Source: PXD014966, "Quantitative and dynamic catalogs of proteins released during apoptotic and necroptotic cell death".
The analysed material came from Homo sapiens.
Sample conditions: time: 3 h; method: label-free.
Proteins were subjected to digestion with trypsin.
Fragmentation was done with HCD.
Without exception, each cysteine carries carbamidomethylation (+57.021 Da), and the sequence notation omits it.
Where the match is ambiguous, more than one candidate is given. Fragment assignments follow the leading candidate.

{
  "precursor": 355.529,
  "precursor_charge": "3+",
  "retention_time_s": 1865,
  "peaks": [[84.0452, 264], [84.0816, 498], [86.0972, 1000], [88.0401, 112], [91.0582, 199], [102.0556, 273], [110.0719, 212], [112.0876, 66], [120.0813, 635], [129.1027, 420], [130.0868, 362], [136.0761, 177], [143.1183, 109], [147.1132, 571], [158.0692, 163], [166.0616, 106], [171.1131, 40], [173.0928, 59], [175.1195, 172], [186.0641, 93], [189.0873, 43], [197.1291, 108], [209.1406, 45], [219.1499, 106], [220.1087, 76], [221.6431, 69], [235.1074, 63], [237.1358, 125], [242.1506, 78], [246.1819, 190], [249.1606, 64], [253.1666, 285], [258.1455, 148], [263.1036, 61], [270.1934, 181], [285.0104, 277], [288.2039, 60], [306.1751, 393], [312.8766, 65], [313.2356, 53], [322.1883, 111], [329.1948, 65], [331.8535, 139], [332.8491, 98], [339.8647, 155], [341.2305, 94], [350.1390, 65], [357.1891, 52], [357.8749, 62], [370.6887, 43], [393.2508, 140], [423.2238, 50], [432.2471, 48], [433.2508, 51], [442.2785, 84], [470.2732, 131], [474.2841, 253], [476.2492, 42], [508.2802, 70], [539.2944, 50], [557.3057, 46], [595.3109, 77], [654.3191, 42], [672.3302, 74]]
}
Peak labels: {"y1 +K": 147.1132, "y2 +V": 246.1819, "y3 +F": 393.2508, "y3 2+": 197.1291, "y4 +D": 508.2802, "y5 +S": 595.3109, "y8 2+ +RAE": 476.2492, "b2 +LR": 270.1934, "b3 +A": 341.2305, "b4 +E": 470.2732, "b5 +S": 557.3057, "b6 +D": 672.3302, "y1-H2O": 129.1027, "y1-NH3": 130.0868, "b2-NH3": 253.1666, "b5-H2O": 539.2944, "b6-H2O": 654.3191, "a3": 313.2356, "a4": 442.2785, "int DF-CO": 235.1074, "int DF": 263.1036, "int RAE": 357.1891, "immonium E-H2O": 84.0452, "immonium K-NH3": 84.0816, "immonium L/I": 86.0972, "immonium D": 88.0401, "immonium E": 102.0556, "immonium R-NH3": 112.0876, "immonium F": 120.0813}
Peptide candidates:
1. LRAESDFVK	confident
PTMs: none | Share of listed intensity explained: 60% | Bonds covered: 8 of 8 | Protein: Ribosomal RNA processing protein 1 homolog B (RRP1B, Q14684) | Stretches of unproven order: none